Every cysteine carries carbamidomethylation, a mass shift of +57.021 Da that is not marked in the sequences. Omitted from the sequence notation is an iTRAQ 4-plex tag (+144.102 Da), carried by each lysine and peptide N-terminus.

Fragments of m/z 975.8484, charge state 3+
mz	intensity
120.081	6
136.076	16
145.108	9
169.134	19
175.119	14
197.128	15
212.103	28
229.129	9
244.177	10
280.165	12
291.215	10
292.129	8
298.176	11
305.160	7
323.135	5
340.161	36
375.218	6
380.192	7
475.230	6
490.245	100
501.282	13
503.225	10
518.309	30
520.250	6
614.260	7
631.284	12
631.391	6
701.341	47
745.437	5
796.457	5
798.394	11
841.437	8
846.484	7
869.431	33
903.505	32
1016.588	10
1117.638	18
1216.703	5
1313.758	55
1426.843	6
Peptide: VMDPNPAPNQYQLPVTLGTNIPVFR, probability 0.99
Modifications: only the fixed ones
Chemical formula: C130[13C]3H209N34[15N]O37S
Monoisotopic mass: 2924.5340 Da
Matched intensity: 93%
Bond coverage: 17 of 24
Protein: Protein CIMAP1C (CIMAP1C, Q810P2)
Observed mass: 2924.523 Da
Peaks accounted for: 120.081 (imm. F) | 136.076 (imm. Y) | 145.108 (whole tag) | 169.134 (internal PV-28) | 175.119 (y(1)) | 197.128 (internal PV) | 212.103 (internal PN) | 244.177 (b(1)) | 280.165 (internal PVT-18) | 292.129 (internal QY) | 298.176 (internal PVT) | 305.160 (y(2)-17) | 340.161 (internal PNQ) | 375.218 (b(2)) | 380.192 (internal PNPA) | 490.245 (b(3)) | 501.282 (y(4)-17) | 503.225 (internal PNQY) | 518.309 (y(4)) | 631.284 (internal PNQYQ) | 631.391 (y(5)) | 701.341 (b(5)) | 745.437 (y(6)) | 798.394 (b(6)) | 841.437 (a(7)) | 846.484 (y(7)) | 869.431 (b(7)) | 903.505 (y(8)) | 1016.588 (y(9)) | 1117.638 (y(10)) | 1216.703 (y(11)) | 1313.758 (y(12)) | 1426.843 (y(13))

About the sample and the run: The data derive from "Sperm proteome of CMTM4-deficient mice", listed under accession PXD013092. The origin of the sample is Mus musculus. Conditions of this sample: material: sperm; itraq mix: Cmtm4 knockout and wild type. Digestion protease: trypsin. The instrument used was Q Exactive.